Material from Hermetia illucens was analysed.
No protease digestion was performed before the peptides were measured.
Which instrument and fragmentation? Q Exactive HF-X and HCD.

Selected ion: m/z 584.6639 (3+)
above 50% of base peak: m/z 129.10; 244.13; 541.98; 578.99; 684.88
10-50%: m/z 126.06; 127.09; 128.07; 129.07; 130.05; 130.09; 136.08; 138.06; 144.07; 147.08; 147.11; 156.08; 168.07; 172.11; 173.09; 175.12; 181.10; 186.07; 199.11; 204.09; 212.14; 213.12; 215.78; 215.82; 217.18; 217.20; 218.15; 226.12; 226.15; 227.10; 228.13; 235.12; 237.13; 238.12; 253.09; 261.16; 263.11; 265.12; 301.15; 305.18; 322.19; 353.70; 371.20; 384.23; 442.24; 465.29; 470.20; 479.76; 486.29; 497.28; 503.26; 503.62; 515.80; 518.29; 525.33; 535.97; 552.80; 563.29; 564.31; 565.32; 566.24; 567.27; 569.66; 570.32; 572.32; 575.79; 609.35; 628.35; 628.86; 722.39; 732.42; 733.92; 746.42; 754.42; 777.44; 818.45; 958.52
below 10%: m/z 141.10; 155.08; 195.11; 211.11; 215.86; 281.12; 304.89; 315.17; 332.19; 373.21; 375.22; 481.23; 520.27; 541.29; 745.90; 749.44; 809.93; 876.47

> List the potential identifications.
  VQRPQPAPRPQPRPQ [99%]

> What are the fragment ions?
y1-H2O = 129.07 | y1-NH3 = 130.05 | y1 = 147.08 | b2-NH3 = 211.11 | y2-H2O = 226.12 | y2-NH3 = 227.10 | b2 = 228.13 | y2 = 244.13 | b5²⁺ = 305.18 | b6²⁺ = 353.70 | b3 = 384.23 | y8-NH3²⁺ = 479.76 | y4 = 497.28 | b9²⁺ = 515.80 | y10²⁺ = 572.32 | p-NH3³⁺ = 578.99 | b5 = 609.35 | b11²⁺ = 628.35 | y12²⁺ = 684.88 | y6 = 722.39 | b13-NH3²⁺ = 746.42 | a7 = 749.44 | y13-NH3²⁺ = 754.42 | b7 = 777.44 | y14-NH3²⁺ = 818.45 | y8-NH3 = 958.52

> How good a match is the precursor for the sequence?
Computed m/z 584.6640, giving -0.3 ppm error.

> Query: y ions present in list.
y1, y2, y4, y6, y10 and y12.

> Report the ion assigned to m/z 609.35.
The annotation at m/z 609.35 is b5, which stands for the first 5 residues (VQRPQ), charge 1+.

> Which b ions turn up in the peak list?
b2, b3, b5, b6, b7, b9 and b11.